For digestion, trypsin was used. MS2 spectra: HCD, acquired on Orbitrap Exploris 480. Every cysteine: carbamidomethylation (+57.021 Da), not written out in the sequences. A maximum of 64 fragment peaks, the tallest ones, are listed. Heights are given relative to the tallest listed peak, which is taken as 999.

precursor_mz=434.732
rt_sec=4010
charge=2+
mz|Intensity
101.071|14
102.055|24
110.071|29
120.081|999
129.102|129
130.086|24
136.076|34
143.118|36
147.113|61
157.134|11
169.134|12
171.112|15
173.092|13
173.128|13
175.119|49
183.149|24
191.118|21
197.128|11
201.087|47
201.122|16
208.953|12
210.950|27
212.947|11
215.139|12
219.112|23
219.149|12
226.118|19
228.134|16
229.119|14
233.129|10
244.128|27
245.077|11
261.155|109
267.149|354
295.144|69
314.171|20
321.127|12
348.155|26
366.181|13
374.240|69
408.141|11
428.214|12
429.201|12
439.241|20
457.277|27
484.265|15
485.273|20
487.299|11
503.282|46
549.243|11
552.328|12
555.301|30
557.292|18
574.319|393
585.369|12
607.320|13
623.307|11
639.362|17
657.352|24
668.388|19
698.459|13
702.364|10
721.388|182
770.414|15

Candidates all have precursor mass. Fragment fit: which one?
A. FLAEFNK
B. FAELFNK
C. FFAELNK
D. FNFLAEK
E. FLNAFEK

Answer: C

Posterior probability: 0.99
Ion assignments: {"y1": 147.113, "y2": 261.155, "y3": 374.240, "y4": 503.282, "y5": 574.319, "y6": 721.388, "b2": 295.144, "b3": 366.181, "y1-H2O": 129.102, "y1-NH3": 130.086, "y2-NH3": 244.128, "y4-H2O": 485.273, "y5-NH3": 557.292, "a2": 267.149, "AE-CO internal": 173.092, "FA-CO internal": 191.118, "AE internal": 201.087, "FA internal": 219.112, "LN internal": 228.134, "AEL internal": 314.171, "FAE internal": 348.155, "AELN internal": 428.214, "immonium E": 102.055, "immonium F": 120.081}